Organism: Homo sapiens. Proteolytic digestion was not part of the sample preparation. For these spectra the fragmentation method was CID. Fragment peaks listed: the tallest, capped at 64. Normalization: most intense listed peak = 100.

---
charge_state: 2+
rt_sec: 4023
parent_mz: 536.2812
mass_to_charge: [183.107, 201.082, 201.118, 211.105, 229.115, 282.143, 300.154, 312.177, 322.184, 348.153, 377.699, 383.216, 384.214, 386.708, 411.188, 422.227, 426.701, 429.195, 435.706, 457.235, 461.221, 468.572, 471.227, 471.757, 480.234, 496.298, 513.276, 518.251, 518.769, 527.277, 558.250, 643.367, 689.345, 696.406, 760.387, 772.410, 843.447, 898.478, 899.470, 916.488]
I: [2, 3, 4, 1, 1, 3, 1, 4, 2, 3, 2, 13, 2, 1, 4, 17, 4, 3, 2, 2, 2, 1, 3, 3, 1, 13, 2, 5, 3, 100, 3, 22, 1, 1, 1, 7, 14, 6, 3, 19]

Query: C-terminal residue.
Residue: histidine (H).

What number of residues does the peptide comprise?
Residue count: 9.

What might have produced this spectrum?
EVAEFLARH (near certain, 99%)

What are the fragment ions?
y2 at 312.177, y3 at 383.216, y4 at 496.298, y5 at 643.367, y5++ at 322.184, y6 at 772.410, y6++ at 386.708, y7 at 843.447, y7++ at 422.227, y8++ at 471.757, b2 at 229.115, b3 at 300.154, b4 at 429.195, b6 at 689.345, b7 at 760.387, b8 at 916.488, y6-H2O++ at 377.699, b2-H2O at 211.105, b3-H2O at 282.143, b4-H2O at 411.188, b5-H2O at 558.250, b8-H2O at 898.478, b8-NH3 at 899.470, prec-H2O++ at 527.277, internal AEF at 348.153

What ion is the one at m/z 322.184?
m/z 322.184, ion y5++, the last 5 residues (FLARH), charge 2+.